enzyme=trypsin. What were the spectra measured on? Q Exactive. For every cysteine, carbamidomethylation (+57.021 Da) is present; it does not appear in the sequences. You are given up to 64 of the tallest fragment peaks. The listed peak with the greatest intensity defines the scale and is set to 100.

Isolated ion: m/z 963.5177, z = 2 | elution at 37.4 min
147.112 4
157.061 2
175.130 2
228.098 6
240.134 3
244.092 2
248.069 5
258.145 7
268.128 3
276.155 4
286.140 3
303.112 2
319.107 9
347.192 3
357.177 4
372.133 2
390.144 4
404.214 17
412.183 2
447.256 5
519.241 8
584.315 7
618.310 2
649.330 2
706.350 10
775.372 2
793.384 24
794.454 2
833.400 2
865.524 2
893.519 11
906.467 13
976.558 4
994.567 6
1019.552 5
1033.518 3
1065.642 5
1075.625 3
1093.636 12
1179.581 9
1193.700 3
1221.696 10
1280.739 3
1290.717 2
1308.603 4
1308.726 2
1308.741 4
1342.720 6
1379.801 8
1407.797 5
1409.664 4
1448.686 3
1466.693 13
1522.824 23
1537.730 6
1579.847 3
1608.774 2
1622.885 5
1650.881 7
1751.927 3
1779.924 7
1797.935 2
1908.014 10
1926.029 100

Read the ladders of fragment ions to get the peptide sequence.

In neutral form, the 2+ precursor at m/z 963.5177 has a mass of 1925.021 Da.

y series, reading in from the C-terminus, initial value water plus a proton (19.018):
y1 147.112: +128.094 = K
y2 276.155: +129.043 = E
y3 347.192: +71.037 = A
y4 404.214: +57.022 = G
y5 519.241: +115.027 = D
y6 618.310: +99.069 = V
y8 833.400: +215.090 = maybe N + T, or Q + S; order not shown
y10 1033.518: +200.118 = maybe L/I + S, or T + V; order not shown
y 1342.720: +309.202 = unidentified residues
From the last y ion to the whole peptide (MH+): 583.31 = unidentified residues

Here is the b series, read from the N-terminus and starting from a proton (1.007):
b 286.140: +285.133 = maybe E + R, or V + W; order not shown
b 357.177: +71.037 = A
b 584.315: +227.138 = maybe A + R, or L/I + N, or Q + V; order not shown
b 794.454: +210.139 = maybe L/I + P; order not shown
b 893.519: +99.065 = V
b 994.567: +101.048 = T
b 1093.636: +99.069 = V
b 1221.696: +128.060 = Q
b 1308.726: +87.030 = S
b 1407.797: +99.071 = V
b 1522.824: +115.027 = D
b 1579.847: +57.023 = G
b 1650.881: +71.034 = A
b 1779.924: +129.043 = E
Gap between the last b ion and the whole peptide (MH+, less water): 128.09 = K

Combined: (285.133 Da)A(227.138 Da)(210.139 Da)VTVQSVDGAEK. These steps give only the mass of each gap.

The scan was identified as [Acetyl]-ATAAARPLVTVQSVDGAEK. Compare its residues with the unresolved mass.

285.133: [Acetyl]-ATA, 285.132 by calculation
227.138: AR, 227.138 by calculation
210.139: PL, 210.137 by calculation
Calculated mass 1925.022 Da; observed 1925.021 Da.

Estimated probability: 99%
Explained peaks:
147.11  y1
244.09  internal DGA
258.15  a3
268.13  b3-H2O
276.16  y2
286.14  b3
347.19  y3
357.18  b4
404.21  y4
519.24  y5
584.32  b6
618.31  y6
794.45  b8
833.40  y8
865.52  a9
893.52  b9
976.56  b10-H2O
994.57  b10
1033.52  y10
1065.64  a11
1075.63  b11-H2O
1093.64  b11
1193.70  a12
1221.70  b12
1280.74  a13
1290.72  b13-H2O
1308.73  b13
1342.72  y13
1379.80  a14
1407.80  b14
1522.82  b15
1579.85  b16
1622.89  y16-H2O
1650.88  b17
1751.93  a18
1779.92  b18
1926.03  precursor